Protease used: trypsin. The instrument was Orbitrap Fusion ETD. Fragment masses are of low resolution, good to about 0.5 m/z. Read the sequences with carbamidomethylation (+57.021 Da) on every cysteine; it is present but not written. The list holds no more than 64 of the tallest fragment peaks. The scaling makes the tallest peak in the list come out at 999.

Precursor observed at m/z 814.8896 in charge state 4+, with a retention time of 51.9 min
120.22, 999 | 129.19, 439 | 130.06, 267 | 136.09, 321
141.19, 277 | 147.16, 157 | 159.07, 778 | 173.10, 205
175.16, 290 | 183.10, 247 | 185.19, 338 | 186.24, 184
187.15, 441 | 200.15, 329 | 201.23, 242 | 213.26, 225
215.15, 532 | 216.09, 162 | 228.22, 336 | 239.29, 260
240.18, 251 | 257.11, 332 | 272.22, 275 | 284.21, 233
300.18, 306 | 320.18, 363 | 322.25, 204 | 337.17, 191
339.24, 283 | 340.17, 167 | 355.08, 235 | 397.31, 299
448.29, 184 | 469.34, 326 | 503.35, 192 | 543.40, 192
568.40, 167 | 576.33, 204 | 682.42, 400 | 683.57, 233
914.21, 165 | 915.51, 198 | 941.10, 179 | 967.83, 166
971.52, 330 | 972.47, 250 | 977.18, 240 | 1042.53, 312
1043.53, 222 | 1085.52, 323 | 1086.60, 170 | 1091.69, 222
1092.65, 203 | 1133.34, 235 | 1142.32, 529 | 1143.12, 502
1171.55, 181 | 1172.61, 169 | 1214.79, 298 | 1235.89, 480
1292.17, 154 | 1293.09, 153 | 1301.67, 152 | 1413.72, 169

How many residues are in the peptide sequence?
Number of residues: 28.

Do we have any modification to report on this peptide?
No modifications to list.

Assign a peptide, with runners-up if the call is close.
DGFQQVIWTDDATHTKLEEAGTMNVFFR (99%)

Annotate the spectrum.
175.16 is y1+ | 322.25 is y2+ | 469.34 is y3+ | 568.40 is y4+ | 682.42 is y5+ | 971.52 is y8+ | 1042.53 is y9+ | 1171.55 is y10+ | 1413.72 is y12+ | 941.10 is y16++ | 1091.69 is y19++ | 1142.32 is y20++ | 173.10 is b2+ | 320.18 is b3+ | 448.29 is b4+ | 576.33 is b5+ | 120.22 is imm(F) | 159.07 is imm(W) | 683.57 is y5+ isotope | 972.47 is y8+ isotope

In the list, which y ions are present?
y1, y2, y3, y4, y5, y8, y9, y10, y12, y16, y19 and y20.